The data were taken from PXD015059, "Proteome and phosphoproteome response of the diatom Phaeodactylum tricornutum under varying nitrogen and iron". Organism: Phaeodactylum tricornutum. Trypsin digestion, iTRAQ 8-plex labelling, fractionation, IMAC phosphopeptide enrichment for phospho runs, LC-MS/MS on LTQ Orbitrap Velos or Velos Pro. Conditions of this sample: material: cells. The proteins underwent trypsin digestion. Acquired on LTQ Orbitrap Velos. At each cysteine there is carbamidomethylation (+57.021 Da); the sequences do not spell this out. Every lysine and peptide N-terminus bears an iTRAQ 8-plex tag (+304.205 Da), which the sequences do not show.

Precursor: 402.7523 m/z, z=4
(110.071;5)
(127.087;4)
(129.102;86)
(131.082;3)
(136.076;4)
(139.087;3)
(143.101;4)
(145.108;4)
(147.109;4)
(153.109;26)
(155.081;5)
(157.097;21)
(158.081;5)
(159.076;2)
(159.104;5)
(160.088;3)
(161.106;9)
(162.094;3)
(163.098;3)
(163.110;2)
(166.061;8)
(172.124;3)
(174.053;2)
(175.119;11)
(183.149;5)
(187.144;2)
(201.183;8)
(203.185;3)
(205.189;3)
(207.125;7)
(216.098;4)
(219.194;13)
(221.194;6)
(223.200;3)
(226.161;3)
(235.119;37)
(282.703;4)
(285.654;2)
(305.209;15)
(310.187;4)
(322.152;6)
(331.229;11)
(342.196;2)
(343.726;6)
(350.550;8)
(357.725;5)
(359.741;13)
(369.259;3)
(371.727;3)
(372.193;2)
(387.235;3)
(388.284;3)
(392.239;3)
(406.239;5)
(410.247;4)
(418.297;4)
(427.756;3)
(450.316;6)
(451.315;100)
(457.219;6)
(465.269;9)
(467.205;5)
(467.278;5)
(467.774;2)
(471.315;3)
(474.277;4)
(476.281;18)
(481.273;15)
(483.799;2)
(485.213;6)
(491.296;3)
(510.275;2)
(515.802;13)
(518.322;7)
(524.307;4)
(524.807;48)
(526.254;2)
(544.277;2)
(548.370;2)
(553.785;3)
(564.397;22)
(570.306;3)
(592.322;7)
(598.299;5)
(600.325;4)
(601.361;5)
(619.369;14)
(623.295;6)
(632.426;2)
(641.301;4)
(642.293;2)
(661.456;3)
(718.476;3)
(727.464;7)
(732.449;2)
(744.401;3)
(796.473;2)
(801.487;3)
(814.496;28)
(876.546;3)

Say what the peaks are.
{"451.32": "y1 +K", "226.16": "y1^2", "564.40": "y2 +L", "282.70": "y2^2", "661.46": "y3 +P", "331.23": "y3^2", "718.48": "y4 +G", "359.74": "y4^2", "876.55": "y6 +SA", "518.32": "b2 +VN", "619.37": "b3 +T", "732.45": "b4 +I", "601.36": "b3-H2O", "801.49": "b5-H2O", "216.10": "internal SAG", "305.21": "cleaved tag"}

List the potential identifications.
- VNTISAGPLK (prob. 0.99)

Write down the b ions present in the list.
b2, b3 and b4.

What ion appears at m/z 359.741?
For m/z 359.741, the assignment is y4^2: the last 4 residues (GPLK), charge 2+.